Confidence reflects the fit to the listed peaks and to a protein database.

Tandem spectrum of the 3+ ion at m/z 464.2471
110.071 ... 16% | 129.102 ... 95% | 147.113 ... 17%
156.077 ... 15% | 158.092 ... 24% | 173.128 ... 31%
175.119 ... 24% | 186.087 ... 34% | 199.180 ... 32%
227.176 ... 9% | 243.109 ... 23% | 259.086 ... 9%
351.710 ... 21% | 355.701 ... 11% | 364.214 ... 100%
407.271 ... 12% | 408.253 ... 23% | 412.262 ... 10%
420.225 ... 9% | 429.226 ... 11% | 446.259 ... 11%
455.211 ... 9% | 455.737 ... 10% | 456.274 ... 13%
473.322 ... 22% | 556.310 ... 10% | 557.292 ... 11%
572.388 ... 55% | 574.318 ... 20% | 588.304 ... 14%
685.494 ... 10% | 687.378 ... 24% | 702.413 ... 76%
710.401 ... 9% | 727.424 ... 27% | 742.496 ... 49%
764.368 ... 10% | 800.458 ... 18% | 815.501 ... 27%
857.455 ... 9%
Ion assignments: 147.113 y1+ +K | 764.368 y6+ | 129.102 y1-H2O+ | 110.071 Imm-H
Suggested sequence: AKQWIVDHHEK (confidence 60%)

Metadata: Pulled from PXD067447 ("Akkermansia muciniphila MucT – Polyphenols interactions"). Source species: Akkermansia muciniphila ATCC BAA-835. Conditions of this sample: strain: MucT (ATCC BAA-835); material: cells; medium: basal medium; treatment: vehicle control; time: 12 h. The digest was prepared with trypsin. The mass spectrometer used was Orbitrap Exploris 480, with HCD as the fragmentation method.